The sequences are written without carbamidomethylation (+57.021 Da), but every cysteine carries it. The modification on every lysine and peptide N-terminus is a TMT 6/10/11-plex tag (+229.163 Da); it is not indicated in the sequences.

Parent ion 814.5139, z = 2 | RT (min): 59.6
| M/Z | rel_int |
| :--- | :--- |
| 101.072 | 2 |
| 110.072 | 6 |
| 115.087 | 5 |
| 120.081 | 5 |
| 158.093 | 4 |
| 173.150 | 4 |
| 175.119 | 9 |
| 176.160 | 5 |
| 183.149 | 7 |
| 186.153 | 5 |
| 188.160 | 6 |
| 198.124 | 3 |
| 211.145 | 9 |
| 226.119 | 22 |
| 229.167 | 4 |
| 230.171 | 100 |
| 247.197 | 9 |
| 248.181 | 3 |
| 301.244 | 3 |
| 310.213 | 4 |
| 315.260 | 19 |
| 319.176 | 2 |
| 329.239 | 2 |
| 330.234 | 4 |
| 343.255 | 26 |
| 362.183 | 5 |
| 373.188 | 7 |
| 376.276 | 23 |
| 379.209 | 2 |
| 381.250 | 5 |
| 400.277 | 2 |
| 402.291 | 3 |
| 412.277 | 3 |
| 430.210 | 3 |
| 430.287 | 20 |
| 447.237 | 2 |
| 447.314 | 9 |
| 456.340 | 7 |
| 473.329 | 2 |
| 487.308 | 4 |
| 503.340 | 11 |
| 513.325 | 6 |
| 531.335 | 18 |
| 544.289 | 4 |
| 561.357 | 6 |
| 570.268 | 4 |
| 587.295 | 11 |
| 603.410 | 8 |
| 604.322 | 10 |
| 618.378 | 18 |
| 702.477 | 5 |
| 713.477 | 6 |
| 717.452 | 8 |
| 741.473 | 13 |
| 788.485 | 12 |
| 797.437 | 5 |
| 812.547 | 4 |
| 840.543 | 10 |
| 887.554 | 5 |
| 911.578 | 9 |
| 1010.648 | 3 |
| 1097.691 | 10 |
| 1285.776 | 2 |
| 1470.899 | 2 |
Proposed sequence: LSTPLVAVGNAK
Match probability: 99%
Molecular formula: C68[13C]8H132N16[15N]2O20
Calculated monoisotopic mass: 1627.0074 Da
Error: +3.6 ppm
From protein: CLIP-associating protein 2 (Clasp2, Q8BRT1)
Residues: 435-446
Residues the ladder does not order: P4-L5
Fragment annotation:
m/z 230.171: tag ion
m/z 343.255: b1
m/z 376.276: y1
m/z 430.287: b2
m/z 315.260: a1
m/z 531.335: b3
m/z 618.378: y4
m/z 741.473: b5
m/z 788.485: y6
m/z 503.340: a3
m/z 840.543: b6
m/z 1097.691: y9
m/z 911.578: b7
m/z 447.314: y2
m/z 211.145: int PL
m/z 717.452: y5
m/z 183.149: int PL-28
m/z 513.325: b3-18
m/z 713.477: a5
m/z 561.357: y3
m/z 381.250: int PLVA
m/z 887.554: y7
m/z 310.213: int PLV
m/z 812.547: a6
m/z 412.277: b2-18
m/z 402.291: a2
m/z 1010.648: b8
m/z 1285.776: y11

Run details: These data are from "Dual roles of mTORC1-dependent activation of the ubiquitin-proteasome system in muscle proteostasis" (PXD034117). The sample was sourced from Mus musculus. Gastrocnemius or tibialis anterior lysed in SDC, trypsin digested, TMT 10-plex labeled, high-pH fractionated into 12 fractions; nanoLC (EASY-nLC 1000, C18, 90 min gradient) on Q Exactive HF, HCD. Experimental condition: material: skeletal muscle. Digest: trypsin. Run on Q Exactive HF.